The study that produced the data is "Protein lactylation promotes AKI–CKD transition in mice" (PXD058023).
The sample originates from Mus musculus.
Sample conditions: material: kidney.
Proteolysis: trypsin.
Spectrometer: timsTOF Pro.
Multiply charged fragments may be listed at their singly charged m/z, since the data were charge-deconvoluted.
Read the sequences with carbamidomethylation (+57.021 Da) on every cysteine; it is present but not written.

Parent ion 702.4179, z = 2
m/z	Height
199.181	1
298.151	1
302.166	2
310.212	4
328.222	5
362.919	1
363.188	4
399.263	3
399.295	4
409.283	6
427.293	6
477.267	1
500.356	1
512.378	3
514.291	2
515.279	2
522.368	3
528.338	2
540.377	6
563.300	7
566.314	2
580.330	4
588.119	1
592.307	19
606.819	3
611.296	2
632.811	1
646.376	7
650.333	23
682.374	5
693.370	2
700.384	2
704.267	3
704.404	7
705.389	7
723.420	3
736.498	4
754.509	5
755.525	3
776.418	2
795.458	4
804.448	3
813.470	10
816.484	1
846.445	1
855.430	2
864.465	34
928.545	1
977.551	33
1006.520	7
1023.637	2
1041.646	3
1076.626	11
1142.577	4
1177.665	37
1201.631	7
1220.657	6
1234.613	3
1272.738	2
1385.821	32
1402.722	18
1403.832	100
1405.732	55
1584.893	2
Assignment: LLTVIK(+86.04)SSLSEK
Reliability: 0.90
PTMs: hydroxyisobutyrylation on K6; Elemental formula: C63H114N14O21; Intensity explained: 57%; Cleavages seen: 7 of 11; Protein: Ubiquitin carboxyl-terminal hydrolase 10 (Usp10, P52479); Stretches of unproven order: S8-L9, S10-K12
Peak identities: a2 = 199.181, b3-H2O = 310.212, b3 = 328.222, y3 = 363.188, a4 = 399.295, b4-H2O = 409.283, b4 = 427.293, a5 = 512.378, b5-H2O = 522.368, internal TVIK(+86.04) = 528.338, b5 = 540.377, y5 = 563.300, y10-H2O^2 = 580.330, y6 = 650.333, b6-H2O = 736.498, b6 = 754.509, y7-H2O = 846.445, y7 = 864.465, y8 = 977.551, b9-H2O = 1023.637, b9 = 1041.646, y9 = 1076.626, y10 = 1177.665, y11-H2O = 1272.738, prec = 1403.832